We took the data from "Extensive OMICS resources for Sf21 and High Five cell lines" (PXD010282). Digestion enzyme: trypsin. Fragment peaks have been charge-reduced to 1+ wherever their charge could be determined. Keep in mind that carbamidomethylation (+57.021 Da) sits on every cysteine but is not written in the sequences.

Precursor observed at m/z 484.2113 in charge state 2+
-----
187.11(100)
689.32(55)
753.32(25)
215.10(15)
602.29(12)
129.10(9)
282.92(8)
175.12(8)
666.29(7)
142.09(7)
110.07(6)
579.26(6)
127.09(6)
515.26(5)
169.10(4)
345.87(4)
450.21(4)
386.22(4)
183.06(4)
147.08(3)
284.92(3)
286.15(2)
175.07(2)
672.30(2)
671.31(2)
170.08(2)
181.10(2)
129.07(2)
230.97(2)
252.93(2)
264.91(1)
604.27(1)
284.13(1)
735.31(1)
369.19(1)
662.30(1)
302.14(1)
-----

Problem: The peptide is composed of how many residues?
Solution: The peptide has 8 residues.

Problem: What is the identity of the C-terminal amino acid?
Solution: Arginine, R.

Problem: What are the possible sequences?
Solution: DVSSEM[Oxidation]QR [firm]

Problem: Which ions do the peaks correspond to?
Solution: 147.08: int SS-CO, 175.07: int SS, 175.12: y1, 187.11: a2, 215.10: b2, 284.13: b3-H2O, 286.15: y2-NH3, 386.22: y3-CH4SO, 450.21: y3, 515.26: y4-CH4SO, 579.26: y4, 602.29: y5-CH4SO, 666.29: y5, 689.32: y6-CH4SO, 735.31: y6-H2O, 753.32: y6